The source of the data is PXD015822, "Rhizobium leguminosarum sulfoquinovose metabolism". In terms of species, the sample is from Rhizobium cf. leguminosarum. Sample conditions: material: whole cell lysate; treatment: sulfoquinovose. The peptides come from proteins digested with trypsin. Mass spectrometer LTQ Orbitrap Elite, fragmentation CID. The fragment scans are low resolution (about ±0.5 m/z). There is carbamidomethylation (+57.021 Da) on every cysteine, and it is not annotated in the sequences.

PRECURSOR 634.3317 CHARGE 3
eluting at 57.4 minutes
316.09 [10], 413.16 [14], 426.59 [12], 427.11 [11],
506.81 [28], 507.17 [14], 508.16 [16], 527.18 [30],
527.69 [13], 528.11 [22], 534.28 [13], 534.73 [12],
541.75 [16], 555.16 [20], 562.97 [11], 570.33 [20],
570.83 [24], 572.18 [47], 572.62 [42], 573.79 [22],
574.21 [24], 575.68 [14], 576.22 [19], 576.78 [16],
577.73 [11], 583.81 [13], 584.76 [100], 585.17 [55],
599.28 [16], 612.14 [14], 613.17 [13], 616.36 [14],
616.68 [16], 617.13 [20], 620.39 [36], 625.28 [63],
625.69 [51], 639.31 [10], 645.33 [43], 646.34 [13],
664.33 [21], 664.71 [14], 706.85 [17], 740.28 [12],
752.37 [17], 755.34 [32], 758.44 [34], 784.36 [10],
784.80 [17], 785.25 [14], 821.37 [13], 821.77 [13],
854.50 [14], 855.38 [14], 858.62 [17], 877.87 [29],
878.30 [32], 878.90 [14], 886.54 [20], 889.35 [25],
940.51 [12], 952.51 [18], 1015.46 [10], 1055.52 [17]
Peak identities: 645.33: y6; 758.44: y7 +I; 886.54: y8 +Q; 755.34: b7; 426.59: b8²⁺ +P; 1015.46: b9 +Y; 508.16: b9²⁺; 572.18: b10²⁺ +Q; 664.33: b12²⁺ +IA; 821.37: b15²⁺ +SQV; 878.30: b16²⁺ +L; 574.21: y5 or y10²⁺; 646.34: y6 iso1
Matches:
* RPNSQGDPYQIASQVLK (confidence 99%)
Mods: none
Molecular formula: C82H133N25O27
Error: -3.7 ppm
Intensity explained: 23%
Bonds covered: 8 of 16
Neutral mass: 1899.973 Da